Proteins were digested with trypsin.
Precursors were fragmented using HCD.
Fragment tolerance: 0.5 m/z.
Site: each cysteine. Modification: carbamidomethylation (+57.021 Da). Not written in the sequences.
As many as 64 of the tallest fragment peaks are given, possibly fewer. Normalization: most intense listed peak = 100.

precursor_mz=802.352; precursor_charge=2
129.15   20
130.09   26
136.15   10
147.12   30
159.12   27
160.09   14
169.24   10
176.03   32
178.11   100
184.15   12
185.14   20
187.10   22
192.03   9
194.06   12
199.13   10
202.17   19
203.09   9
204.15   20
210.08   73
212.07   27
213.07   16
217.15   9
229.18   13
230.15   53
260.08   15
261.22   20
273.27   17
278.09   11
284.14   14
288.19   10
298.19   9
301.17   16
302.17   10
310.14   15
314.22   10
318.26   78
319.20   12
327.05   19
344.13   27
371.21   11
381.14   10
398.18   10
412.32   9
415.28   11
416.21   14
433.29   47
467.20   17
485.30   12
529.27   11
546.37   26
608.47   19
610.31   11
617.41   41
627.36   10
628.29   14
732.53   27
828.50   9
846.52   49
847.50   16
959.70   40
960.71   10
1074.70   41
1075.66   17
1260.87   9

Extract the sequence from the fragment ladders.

The precursor at m/z 802.352 with charge 2+ has a neutral mass of 1602.689 Da.

The y-ion series, read from the C-terminus, with a start of 19.018 (water plus a proton):
y1 147.12: +128.10 = K/Q
y2 204.15: +57.03 = G
y3 261.22: +57.07 = G
y4 318.26: +57.04 = G
y5 433.29: +115.03 = D
y6 546.37: +113.08 = L/I
y7 617.41: +71.04 = A
y8 732.53: +115.12 = D
y9 846.52: +113.99 = N
y10 959.70: +113.18 = L/I
y11 1074.70: +115.00 = D
y12 1260.87: +186.17 = W
Delta (MH+ - last y): 342.83 = a gap of unknown composition

b ladder as read from the N-terminus, with a proton (1.007) as the base:
b2 230.15: +229.14 = a gap that could be D + N, or K/Q + T
b3 344.13: +113.98 = N

Together the steps give [229.14]NWDLNDALDGGG(K/Q), with each open stretch written as its mass. Each L may be isoleucine.

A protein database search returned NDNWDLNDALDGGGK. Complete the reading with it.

ND accounts for the 229.14 gap (calc. 229.070).
The peptide's calculated mass is 1602.691 Da.

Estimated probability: 99%
Peak annotations: 147.12 [y(1) +K]; 204.15 [y(2) +G]; 261.22 [y(3) +G]; 318.26 [y(4) +G]; 433.29 [y(5) +D]; 546.37 [y(6) +L]; 617.41 [y(7) +A]; 732.53 [y(8) +D]; 846.52 [y(9) +N]; 959.70 [y(10) +L]; 1074.70 [y(11) +D]; 1260.87 [y(12) +W]; 230.15 [b(2) +ND]; 344.13 [b(3) +N]; 129.15 [y(1)-H2O]; 130.09 [y(1)-NH3]; 187.10 [y(2)-NH3]; 301.17 [y(4)-NH3]; 416.21 [y(5)-NH3]; 828.50 [y(9)-H2O]; 212.07 [b(2)-H2O]; 327.05 [b(3)-NH3]; 627.36 [b(5)-H2O]; 628.29 [b(5)-NH3]; 202.17 [a(2)]; 159.12 [imm W]; 847.50 [y(9) isotope]; 960.71 [y(10) isotope]; 1075.66 [y(11) isotope]